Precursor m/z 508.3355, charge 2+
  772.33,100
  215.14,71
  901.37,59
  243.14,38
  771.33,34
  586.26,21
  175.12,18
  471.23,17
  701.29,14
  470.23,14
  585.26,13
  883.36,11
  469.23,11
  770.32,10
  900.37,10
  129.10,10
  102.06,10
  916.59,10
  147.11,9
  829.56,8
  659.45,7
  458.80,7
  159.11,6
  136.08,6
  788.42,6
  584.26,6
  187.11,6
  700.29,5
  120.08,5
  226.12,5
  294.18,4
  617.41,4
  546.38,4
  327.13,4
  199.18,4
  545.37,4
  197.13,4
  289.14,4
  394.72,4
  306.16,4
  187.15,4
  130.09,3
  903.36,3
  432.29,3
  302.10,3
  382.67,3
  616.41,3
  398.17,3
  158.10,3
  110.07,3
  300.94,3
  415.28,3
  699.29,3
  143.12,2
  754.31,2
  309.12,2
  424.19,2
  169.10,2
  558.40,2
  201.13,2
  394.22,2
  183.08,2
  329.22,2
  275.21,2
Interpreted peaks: y1 at 147.11, y2 at 275.21, y5 at 558.40, y6 at 659.45, y8 at 829.56, y8^2+ at 415.28, y9 at 916.59, y9^2+ at 458.80, b2 at 187.11, y1-H2O at 129.10, y1-NH3 at 130.09, b2-H2O at 169.10, b3-H2O at 226.12, a2 at 159.11
Ranked matches:
1) VSGLTAVIKK	90%
Formula: C46H86N12O13 | Theoretical neutral mass: 1014.6437 Da | Mass error: +12.5 ppm | Intensity explained: 12%

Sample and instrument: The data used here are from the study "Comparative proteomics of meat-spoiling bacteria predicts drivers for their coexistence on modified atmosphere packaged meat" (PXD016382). The sample: material: bacterial cells; medium: meat simulation medium; time: exponential growth phase. Peptides were produced with trypsin as the protease. Mass spectrometer: Q Exactive HF-X. Fragmentation method: HCD.